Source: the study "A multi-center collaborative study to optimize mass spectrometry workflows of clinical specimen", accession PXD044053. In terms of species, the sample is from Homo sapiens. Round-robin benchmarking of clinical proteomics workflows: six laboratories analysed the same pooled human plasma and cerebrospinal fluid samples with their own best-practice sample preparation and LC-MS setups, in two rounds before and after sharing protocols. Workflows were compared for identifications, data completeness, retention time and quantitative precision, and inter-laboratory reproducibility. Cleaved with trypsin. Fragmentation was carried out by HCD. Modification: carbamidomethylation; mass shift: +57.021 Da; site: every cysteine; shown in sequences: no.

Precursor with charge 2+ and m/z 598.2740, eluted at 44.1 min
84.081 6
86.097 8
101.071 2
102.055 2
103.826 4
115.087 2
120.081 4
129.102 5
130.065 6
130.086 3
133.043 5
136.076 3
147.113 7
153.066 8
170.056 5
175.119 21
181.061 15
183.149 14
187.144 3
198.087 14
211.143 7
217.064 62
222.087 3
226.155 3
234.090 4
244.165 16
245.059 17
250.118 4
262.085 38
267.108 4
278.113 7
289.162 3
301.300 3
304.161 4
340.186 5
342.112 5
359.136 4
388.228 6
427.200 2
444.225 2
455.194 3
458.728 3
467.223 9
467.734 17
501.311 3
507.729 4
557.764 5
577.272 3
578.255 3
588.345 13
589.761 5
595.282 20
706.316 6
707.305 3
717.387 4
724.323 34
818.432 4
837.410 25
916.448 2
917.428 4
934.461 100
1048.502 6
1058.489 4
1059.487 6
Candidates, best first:
1. M[Oxidation]NPLEQYER | 0.99
Modifications: oxidation on M1; Monoisotopic mass: 1194.5339 Da; Share of listed intensity explained: 63%; Bond coverage: 8 of 8; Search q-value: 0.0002; Protein: Amyloid beta precursor like protein 1 (APLP1, P51693); Observed mass: 1194.533 Da; Residues whose order the peaks leave open: none
Fragment assignments:
84.081 6 n/a
86.097 8 imm(L/I)
101.071 2 imm(Q)
102.055 2 imm(E)
103.826 4 n/a
115.087 2 n/a
120.081 4 n/a
129.102 5 n/a
130.065 6 n/a
130.086 3 n/a
133.043 5 n/a
136.076 3 imm(Y)
147.113 7 n/a
153.066 8 n/a
170.056 5 n/a
175.119 21 y1
181.061 15 n/a
183.149 14 PL-CO internal
187.144 3 n/a
198.087 14 b2-CH4SO
211.143 7 PL internal
217.064 62 n/a
222.087 3 n/a
226.155 3 n/a
234.090 4 a2
244.165 16 n/a
245.059 17 b2-NH3
250.118 4 n/a
262.085 38 b2
267.108 4 n/a
278.113 7 n/a
289.162 3 n/a
301.300 3 n/a
304.161 4 y2
340.186 5 PLE internal
342.112 5 b3-NH3
359.136 4 b3
388.228 6 n/a
427.200 2 n/a
444.225 2 n/a
455.194 3 b4-NH3
458.728 3 y7-H2O²⁺
467.223 9 y3
467.734 17 y7²⁺
501.311 3 n/a
507.729 4 n/a
557.764 5 n/a
577.272 3 y4-H2O
578.255 3 y4-NH3
588.345 13 n/a
589.761 5 precursor-NH3²⁺
595.282 20 y4
706.316 6 y5-H2O
707.305 3 y5-NH3
717.387 4 n/a
724.323 34 y5
818.432 4 n/a
837.410 25 y6
916.448 2 y7-H2O
917.428 4 y7-NH3
934.461 100 y7
1048.502 6 y8
1058.489 4 n/a
1059.487 6 n/a